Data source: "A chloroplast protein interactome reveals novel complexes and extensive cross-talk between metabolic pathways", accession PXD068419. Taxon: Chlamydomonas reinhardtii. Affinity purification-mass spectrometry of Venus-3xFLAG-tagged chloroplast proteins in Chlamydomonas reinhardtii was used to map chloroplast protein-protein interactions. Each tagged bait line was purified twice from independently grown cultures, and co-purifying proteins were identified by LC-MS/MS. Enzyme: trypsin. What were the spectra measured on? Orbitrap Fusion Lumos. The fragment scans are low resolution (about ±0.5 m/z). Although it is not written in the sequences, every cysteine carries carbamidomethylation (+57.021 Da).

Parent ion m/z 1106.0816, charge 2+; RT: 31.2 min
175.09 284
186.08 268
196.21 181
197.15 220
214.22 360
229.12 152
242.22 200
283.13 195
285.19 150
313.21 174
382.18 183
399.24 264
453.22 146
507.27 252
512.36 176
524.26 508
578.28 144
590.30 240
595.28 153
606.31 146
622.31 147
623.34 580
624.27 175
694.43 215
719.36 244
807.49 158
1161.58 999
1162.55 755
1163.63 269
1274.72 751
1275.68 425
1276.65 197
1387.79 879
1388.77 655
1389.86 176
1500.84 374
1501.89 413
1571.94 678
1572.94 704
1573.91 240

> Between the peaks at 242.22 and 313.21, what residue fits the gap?
The peaks are 70.99 apart, matching alanine (A) with residue mass 71.04.

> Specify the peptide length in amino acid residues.
Length: 20 residues.

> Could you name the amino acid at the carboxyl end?
Arginine (R).

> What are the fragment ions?
- 175.09: y1 +R
- 590.30: y5
- 719.36: y6 +E
- 1161.58: y10
- 1274.72: y11 +I
- 1387.79: y12 +I
- 1500.84: y13 +I
- 1571.94: y14 +A
- 242.22: b2 +QI
- 313.21: b3 +A
- 524.26: b5-17
- 622.31: b6-18
- 623.34: b6-17
- 694.43: b7-17
- 807.49: b8-17
- 214.22: a2
- 285.19: a3
- 399.24: a4
- 624.27: b6-17 isotope
- 1162.55: y10 isotope
- 1275.68: y11 isotope
- 1388.77: y12 isotope
- 1501.89: y13 isotope
- 1572.94: y14 isotope

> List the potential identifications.
QIANNVAIIIGQQEEMNAVR, 99%